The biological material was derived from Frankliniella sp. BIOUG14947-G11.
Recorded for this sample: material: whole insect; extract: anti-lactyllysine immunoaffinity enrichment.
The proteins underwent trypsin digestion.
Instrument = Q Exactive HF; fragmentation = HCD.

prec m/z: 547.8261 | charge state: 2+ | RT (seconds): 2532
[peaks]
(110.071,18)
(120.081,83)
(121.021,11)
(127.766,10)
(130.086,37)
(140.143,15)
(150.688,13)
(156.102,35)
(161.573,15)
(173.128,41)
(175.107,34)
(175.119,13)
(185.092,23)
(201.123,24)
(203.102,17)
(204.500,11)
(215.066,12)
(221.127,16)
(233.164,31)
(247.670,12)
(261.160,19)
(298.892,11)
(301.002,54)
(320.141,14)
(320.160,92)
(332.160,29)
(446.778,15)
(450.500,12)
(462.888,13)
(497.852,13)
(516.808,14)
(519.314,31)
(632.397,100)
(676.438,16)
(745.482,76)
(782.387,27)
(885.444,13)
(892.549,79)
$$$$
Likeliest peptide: TTFILTK(+72.02)AK (prob. 65%) / TTFILTKAK(+72.02) (prob. 25%)
Precursor neutral mass: 1093.638 Da
Labelled peaks under the best match:
519.314 y4
632.397 y5
745.482 y6
892.549 y7
446.778 y7^2+
203.102 b2
130.086 y1-NH3
201.123 y2-NH3
185.092 b2-H2O
332.160 b3-H2O
175.107 a2
233.164 internal FI-CO
261.160 internal FI
120.081 imm(F)